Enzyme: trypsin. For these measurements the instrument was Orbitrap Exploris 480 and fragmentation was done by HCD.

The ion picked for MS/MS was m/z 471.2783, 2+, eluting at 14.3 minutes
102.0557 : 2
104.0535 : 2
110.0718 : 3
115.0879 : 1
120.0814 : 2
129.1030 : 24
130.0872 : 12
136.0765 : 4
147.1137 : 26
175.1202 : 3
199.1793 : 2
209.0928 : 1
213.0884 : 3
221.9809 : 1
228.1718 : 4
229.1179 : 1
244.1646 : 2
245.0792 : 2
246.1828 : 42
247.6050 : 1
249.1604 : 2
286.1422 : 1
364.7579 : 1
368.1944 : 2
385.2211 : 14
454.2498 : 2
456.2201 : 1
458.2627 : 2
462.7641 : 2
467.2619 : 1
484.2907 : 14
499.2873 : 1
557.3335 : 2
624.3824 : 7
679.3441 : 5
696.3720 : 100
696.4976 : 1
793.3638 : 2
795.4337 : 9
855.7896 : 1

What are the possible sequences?
RLDVPDVK
How sure: 0.98
Not ruled out: none

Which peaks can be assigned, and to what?
- 129.1030: y1-H2O
- 130.0872: y1-NH3
- 147.1137: y1
- 213.0884: int(PD)
- 228.1718: y2-H2O
- 229.1179: int(LD)
- 246.1828: y2
- 368.1944: b3-NH3
- 385.2211: b3
- 458.2627: y4
- 462.7641: precursor-NH3^2
- 467.2619: b4-NH3
- 484.2907: b4
- 557.3335: y5
- 679.3441: b6-NH3
- 696.3720: b6
- 795.4337: b7

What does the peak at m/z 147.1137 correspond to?
The annotation at m/z 147.1137 is y1, which stands for the last residue (K), charge 1+.